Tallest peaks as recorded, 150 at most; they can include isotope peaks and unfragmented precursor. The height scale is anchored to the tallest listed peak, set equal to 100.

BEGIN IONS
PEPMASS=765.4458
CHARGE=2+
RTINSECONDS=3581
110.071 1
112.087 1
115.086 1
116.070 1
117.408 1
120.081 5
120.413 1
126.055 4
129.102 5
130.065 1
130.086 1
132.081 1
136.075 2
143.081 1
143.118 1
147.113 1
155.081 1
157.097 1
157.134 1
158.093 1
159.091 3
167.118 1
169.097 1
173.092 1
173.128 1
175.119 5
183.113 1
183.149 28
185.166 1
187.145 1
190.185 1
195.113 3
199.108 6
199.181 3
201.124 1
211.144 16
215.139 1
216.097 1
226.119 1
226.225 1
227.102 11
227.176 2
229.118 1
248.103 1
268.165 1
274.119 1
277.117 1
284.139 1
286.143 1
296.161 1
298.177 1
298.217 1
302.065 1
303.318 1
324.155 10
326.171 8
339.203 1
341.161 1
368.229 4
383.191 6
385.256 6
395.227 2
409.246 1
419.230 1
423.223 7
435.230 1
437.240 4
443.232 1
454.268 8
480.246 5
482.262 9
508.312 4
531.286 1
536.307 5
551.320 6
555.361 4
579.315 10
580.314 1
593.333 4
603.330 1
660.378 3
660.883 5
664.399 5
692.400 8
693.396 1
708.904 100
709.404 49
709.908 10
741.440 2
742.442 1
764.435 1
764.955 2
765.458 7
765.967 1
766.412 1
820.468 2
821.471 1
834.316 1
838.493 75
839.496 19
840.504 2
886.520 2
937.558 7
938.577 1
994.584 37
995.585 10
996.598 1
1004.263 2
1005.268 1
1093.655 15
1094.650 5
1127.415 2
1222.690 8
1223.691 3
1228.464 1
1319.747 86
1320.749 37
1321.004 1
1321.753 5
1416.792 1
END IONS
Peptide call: LPPEVGVPWGLPLR
Estimated confidence: 99%
Mods: none | Formula: C74H116N18O17 | Precursor error: +0.3 ppm | Cleavages seen: 11 of 13 | Neutral mass: 1528.877 Da
Explained peaks: [(112.087, "Imm-R-NH3"), (129.102, "internal-VG-CO"), (157.097, "internal-VG"), (158.093, "y1-NH3"), (159.091, "Imm-W"), (167.118, "internal-PP-CO"), (175.119, "y1"), (183.149, "a2"), (195.113, "internal-PP"), (199.108, "internal-PE-CO"), (201.124, "internal-EV-CO"), (211.144, "b2"), (227.102, "internal-PE"), (229.118, "internal-EV"), (268.165, "internal-GLP"), (284.139, "internal-PW"), (324.155, "internal-PPE"), (326.171, "internal-PEV"), (341.161, "internal-PWG"), (368.229, "y3-NH3"), (383.191, "internal-PEVG"), (385.256, "y3"), (409.246, "a4"), (419.230, "b4-H2O"), (423.223, "internal-PPEV"), (437.240, "b4"), (480.246, "internal-PPEVG"), (482.262, "internal-PEVGV"), (508.312, "a5"), (536.307, "b5"), (555.361, "y5"), (579.315, "internal-PPEVGV"), (580.314, "internal-PPEVGV M+1"), (593.333, "b6"), (660.378, "y12^2"), (664.399, "a7"), (692.400, "b7"), (708.904, "y13^2"), (709.404, "y13^2 M+1"), (709.908, "y13^2 M+2"), (741.440, "y6"), (742.442, "y6 M+1"), (838.493, "y7"), (839.496, "y7 M+1"), (840.504, "y7 M+2"), (937.558, "y8"), (994.584, "y9"), (995.585, "y9 M+1"), (1093.655, "y10"), (1094.650, "y10 M+1"), (1222.690, "y11"), (1223.691, "y11 M+1"), (1319.747, "y12"), (1320.749, "y12 M+1"), (1321.753, "y12 M+2"), (1416.792, "y13")]

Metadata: organism=Homo sapiens. Fragmentation by HCD.